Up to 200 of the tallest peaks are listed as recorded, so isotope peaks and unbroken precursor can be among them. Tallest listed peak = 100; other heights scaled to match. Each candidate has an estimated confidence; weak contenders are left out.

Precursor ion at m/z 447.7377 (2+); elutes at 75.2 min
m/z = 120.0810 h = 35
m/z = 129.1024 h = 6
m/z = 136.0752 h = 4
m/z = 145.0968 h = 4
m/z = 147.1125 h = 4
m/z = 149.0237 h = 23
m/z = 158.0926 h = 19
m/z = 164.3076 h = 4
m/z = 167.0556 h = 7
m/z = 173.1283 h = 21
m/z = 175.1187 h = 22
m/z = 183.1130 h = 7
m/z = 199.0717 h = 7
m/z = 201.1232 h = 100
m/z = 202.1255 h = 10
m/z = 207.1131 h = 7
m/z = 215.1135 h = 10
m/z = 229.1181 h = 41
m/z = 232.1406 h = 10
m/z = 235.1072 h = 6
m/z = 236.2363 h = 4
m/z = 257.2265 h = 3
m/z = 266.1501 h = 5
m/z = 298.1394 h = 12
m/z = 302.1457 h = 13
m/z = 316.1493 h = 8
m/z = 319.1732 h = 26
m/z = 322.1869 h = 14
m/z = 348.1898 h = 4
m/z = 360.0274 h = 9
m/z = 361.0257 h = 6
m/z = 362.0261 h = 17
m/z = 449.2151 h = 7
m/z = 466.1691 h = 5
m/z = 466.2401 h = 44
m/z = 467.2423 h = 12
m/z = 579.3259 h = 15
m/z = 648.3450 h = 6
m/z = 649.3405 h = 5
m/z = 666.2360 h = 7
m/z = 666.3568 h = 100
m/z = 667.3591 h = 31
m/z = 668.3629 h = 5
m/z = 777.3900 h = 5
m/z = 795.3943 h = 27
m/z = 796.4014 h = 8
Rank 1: VESLFSGR (prob. 99%)
PTMs: none | Mass error: +0.2 ppm | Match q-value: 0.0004 | Order not fixed by the main ion series: none
Marked peaks: imm. F (120.08), y1-NH3 (158.09), y1 (175.12), a2 (201.12), a2 isotope (202.13), int(FS-CO) (207.11), y2-NH3 (215.11), b2 (229.12), y2 (232.14), int(FS) (235.11), b3-H2O (298.14), y3-NH3 (302.15), b3 (316.15), y3 (319.17), int(SLF) (348.19), y4 (466.24), y4 isotope (467.24), y5 (579.33), y6-H2O (648.35), y6 (666.36), y6 isotope (667.36), y6 2nd isotope (668.36), y7-H2O (777.39), y7 (795.39), y7 isotope (796.40)

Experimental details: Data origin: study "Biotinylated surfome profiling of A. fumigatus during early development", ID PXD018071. The sample material stems from Aspergillus fumigatus CEA10. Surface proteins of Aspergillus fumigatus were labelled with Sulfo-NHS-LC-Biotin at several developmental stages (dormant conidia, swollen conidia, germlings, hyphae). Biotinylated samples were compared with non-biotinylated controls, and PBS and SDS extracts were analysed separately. Conditions of this sample: strain: CEA10; extract: SDS buffer extract. Digestion was done with trypsin. These spectra were measured on Q Exactive HF.